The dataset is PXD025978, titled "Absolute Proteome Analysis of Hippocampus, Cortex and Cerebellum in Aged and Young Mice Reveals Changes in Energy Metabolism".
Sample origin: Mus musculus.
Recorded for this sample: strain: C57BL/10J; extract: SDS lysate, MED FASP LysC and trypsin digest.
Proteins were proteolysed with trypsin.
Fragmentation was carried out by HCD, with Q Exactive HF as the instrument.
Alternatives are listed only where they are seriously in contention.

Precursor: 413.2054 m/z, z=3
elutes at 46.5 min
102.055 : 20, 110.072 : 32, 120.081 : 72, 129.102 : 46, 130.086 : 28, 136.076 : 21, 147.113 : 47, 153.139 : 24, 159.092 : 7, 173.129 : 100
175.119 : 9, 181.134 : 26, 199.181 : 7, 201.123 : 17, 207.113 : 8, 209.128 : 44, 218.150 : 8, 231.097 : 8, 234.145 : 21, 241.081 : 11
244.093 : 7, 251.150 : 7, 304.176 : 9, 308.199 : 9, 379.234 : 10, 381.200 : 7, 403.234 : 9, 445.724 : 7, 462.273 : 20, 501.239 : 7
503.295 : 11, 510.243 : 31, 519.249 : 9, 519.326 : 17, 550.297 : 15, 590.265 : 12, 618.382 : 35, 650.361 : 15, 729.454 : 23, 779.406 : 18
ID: SLEEEFERAK
Confidence: secure, 99%
Could also be: n/a
Elemental formula: C53H84N14O20
Share of listed intensity explained: 52%
Bond coverage: 6 of 9
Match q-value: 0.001
Source protein: PEX5-related protein (Pex5l, Q8C437)
Residues: 202-211
Residues whose order the peaks leave open: S1-L2, E7-R8
Peak annotations: 173.129 [a2], 120.081 [Imm-F], 147.113 [y1], 129.102 [y1-H2O], 510.243 [y8-H2O++], 130.086 [y1-NH3], 102.055 [Imm-E], 779.406 [y6], 201.123 [b2], 650.361 [y5], 503.295 [y4], 519.249 [y8++], 218.150 [y2], 381.200 [y6-H2O++], 445.724 [y7-H2O++]